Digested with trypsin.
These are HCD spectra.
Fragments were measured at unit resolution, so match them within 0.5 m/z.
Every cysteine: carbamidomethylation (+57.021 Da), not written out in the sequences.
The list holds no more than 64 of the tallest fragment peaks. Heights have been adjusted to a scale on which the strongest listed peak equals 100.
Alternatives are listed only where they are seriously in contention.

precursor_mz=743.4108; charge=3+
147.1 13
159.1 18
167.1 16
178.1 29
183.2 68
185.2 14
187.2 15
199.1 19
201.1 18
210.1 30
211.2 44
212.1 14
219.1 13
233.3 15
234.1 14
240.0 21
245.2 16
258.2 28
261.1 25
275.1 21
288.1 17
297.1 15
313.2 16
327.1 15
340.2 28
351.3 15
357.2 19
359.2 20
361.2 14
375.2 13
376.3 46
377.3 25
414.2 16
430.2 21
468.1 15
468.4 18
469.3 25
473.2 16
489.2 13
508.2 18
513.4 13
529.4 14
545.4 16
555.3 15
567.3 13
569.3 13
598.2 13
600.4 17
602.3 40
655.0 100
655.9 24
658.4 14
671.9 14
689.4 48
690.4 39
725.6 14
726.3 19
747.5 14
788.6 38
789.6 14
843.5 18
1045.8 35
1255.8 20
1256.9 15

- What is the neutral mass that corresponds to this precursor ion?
  That works out to 2227.211 Da: (m/z − 1.00728) × 3.

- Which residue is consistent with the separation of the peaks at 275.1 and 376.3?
  Delta = 101.2; match: threonine (T) (residue mass 101.0).

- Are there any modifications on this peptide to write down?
  No modification to report.

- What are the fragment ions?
  - 147.1: y1 +K
- 275.1: y2 +Q
- 376.3: y3 +T
- 489.2: y4 +L
- 245.2: y4++
- 602.3: y5 +L
- 689.4: y6 +S
- 788.6: y7 +V
- 1045.8: y9 +EQ
- 1255.8: y11 +PL
- 261.1: b2 +IF
- 258.2: y2-NH3
- 359.2: y3-NH3
- 843.5: b8-NH3
- 233.3: a2
- 789.6: y7 isotope
- 1256.9: y11 isotope

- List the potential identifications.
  {"IFAENDAVIPLEQVSLLTQK": "99%"}